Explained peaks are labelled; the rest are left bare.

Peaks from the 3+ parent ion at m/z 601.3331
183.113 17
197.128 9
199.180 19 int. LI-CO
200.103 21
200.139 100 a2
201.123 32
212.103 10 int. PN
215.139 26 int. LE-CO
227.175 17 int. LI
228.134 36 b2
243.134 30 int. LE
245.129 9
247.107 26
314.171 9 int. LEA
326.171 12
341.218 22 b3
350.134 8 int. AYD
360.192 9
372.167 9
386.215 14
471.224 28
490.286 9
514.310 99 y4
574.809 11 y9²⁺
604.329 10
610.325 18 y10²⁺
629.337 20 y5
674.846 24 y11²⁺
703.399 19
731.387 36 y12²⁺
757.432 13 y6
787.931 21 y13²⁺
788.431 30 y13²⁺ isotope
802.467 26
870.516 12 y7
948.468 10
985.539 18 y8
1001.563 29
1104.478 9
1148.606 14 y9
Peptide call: NLILEAYDLKDPNRK [99%]
Modifications: none
Matched intensity: 66%
Bonds covered: 10 of 14
Protein match: DUF4136 domain-containing protein (CT1157, Q8KD97)
Location: 156-170
Order not fixed by the main ion series: N1-L2, P12-K15

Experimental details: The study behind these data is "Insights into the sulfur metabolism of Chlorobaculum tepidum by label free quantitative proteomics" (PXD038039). This one is from Chlorobaculum tepidum TLS. Experimental condition: material: whole cell lysate; time: 20 hours post incubation. Digested with trypsin. The data were collected using HCD fragmentation.